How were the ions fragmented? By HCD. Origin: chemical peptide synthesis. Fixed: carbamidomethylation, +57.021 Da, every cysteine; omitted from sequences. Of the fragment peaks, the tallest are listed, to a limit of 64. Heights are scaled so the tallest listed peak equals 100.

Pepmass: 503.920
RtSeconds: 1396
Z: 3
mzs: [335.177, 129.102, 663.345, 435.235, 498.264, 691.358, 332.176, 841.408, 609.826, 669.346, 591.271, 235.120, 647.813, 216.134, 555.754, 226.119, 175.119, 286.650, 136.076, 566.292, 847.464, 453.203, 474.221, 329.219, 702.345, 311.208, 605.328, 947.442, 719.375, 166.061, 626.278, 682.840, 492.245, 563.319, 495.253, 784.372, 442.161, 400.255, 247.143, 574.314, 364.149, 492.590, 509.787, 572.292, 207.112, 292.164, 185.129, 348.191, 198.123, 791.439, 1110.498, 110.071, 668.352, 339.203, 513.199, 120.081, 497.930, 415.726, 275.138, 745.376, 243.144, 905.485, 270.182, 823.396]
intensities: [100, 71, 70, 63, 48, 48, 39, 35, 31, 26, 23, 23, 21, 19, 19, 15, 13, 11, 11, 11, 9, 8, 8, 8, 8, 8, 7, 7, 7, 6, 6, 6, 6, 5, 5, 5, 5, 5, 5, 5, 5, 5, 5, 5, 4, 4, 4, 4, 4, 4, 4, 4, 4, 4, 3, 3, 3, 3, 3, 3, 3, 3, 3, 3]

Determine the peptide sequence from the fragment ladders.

With a charge of 3+, the precursor at m/z 503.920 amounts to 1508.738 Da as a neutral molecule.

y ions, from the C-terminus, starting at water plus a proton (19.018):
y1 175.119: +156.101 = R
y3 435.235: +260.116 = a gap consistent with L/I + M(+15.99), or P + Y
y4 572.292: +137.057 = H
y5 669.346: +97.054 = P
y6 784.372: +115.026 = D
y7 947.442: +163.070 = Y
y8 1110.498: +163.056 = Y
Delta mass, final y ion to intact peptide (MH+): 399.25 = a gap of unknown composition

b ions, from the N-terminus, starting at a proton (1.007):
b2 216.134: +215.127 = a gap consistent with K + S
b3 329.219: +113.085 = L/I
b4 400.255: +71.036 = A
b5 563.319: +163.064 = Y
b7 841.408: +278.089 = a gap consistent with D + Y, or F + M, or M + M(+15.99)

From these steps alone: {215.127}LAYYDPH{260.116}R. Any L could be I.

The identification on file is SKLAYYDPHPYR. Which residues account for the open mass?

215.127 = SK (calculated 215.127)
260.116 = PY (calculated 260.116)
Its calculated mass is 1508.741 Da, and the precursor gives 1508.738.

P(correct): 0.99
Labelled peaks: Imm-H = 110.071; Imm-Y = 136.076; y1 = 175.119; int. LA = 185.129; b2-H2O = 198.123; b2 = 216.134; int. PH = 235.120; y4^2 = 286.650; b3-H2O = 311.208; b3 = 329.219; y5^2 = 335.177; int. LAY = 348.191; b4 = 400.255; y3 = 435.235; int. YYD = 442.161; y7^2 = 474.221; int. AYYD = 513.199; y8^2 = 555.754; b5 = 563.319; y4 = 572.292; y9^2 = 591.271; y10^2 = 647.813; y5 = 669.346; y6 = 784.372; b7-H2O = 823.396; b7 = 841.408; y7 = 947.442; y8 = 1110.498
Further peaks fit a co-eluting peptide: KYAELNKPLYDR (3+), giving b2 = 292.164; b4 = 492.245; y4 = 566.292; b5 = 605.328; y5 = 663.345; b6 = 719.375; y6 = 791.439; b7 = 847.464; y7 = 905.485